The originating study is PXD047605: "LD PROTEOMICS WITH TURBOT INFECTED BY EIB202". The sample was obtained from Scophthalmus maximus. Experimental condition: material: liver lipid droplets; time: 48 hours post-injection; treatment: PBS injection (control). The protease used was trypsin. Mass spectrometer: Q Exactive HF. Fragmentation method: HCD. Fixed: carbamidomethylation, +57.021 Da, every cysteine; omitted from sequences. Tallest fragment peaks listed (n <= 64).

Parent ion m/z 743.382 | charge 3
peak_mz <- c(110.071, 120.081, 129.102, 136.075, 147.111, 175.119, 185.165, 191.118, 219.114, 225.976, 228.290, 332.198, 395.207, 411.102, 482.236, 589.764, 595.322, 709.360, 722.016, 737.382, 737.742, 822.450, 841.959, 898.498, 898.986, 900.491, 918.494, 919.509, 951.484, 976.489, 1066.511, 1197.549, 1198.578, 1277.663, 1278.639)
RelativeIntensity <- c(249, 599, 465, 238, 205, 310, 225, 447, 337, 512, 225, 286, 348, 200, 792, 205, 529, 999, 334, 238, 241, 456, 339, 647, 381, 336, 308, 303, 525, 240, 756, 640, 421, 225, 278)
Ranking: {"IKDEIFATLMDELNLSGYR": "99%"}
Modified residues: none | Chemical formula: C99H158N24O32S | Calculated mass: 2227.1195 Da | Intensity explained: 60% | Bonds covered: 10 of 18 | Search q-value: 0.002 | Residues the ladder does not order: I1-T8, G17-Y18
Labelled peaks: y6 (709.360); y4 (482.236); y9 (1066.511); y10 (1197.549); immonium F (120.081); y5 (595.322); y8 (951.484); y7 (822.450); internal FA-CO (191.118); y3 (395.207); internal FA (219.114); b8-H2O (900.491); y1 (175.119); b8 (918.494); internal IFA (332.198); immonium Y (136.075); precursor-H2O(3+) (737.382); b11 (1277.663)